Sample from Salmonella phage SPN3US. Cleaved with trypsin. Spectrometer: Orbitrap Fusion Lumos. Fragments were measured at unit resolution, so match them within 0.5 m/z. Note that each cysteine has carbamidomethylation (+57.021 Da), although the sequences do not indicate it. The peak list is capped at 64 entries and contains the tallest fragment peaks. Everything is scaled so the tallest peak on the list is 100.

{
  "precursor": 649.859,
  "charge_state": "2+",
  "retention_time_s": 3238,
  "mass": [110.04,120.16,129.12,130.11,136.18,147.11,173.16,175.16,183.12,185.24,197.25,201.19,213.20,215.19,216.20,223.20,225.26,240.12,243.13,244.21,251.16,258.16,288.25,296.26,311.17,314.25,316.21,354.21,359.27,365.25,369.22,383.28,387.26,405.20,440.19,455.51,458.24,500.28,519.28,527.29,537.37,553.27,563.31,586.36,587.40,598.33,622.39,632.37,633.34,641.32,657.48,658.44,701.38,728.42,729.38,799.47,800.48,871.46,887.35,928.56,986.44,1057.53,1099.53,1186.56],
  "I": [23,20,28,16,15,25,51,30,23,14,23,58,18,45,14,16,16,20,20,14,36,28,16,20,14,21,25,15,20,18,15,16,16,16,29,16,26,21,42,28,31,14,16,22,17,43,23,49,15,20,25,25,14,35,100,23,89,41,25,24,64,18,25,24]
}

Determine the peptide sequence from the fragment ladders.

Taking the precursor at m/z 649.859 with its charge of 2+, we get a neutral mass of 1297.703 Da.

y ladder as read from the C-terminus, with water plus a proton (19.018) as the base:
y1 175.16: +156.14 = R
y2 288.25: +113.09 = L/I
y3 359.27: +71.02 = A
y4 458.24: +98.97 = V
y5 586.36: +128.12 = K/Q
y6 657.48: +71.12 = A
y7 728.42: +70.94 = A
y8 799.47: +71.05 = A
Step from the last y ion to MH+: 499.24 = a stretch of undetermined residues

b ions: N-terminus first, starting mass one proton (1.007):
b2 243.13: +242.12 = possibly E + L/I, or K/Q + N (order not shown)
b4 500.28: +257.15 = possibly A + W, or C(+57.02) + P, or E + K/Q, or R + T (order not shown)

Putting the steps together: <242.12><257.15>AAA(K/Q)VALR. This is not a full sequence. Leu and Ile weigh the same, so both are written L.

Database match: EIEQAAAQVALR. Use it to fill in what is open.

- EI: calculated 242.127, observed 242.12
- EQ: calculated 257.101, observed 257.15
Its calculated mass is 1297.699 Da, and the precursor gives 1297.703.

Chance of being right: 0.99
Explained peaks: y1 175.16; a2 215.19; b2-H2O 225.26; b2 243.13; y2 288.25; b3-H2O 354.21; y3 359.27; y4 458.24; b4 500.28; b5-H2O 553.27; y5 586.36; y6 657.48; y7 728.42; y8 799.47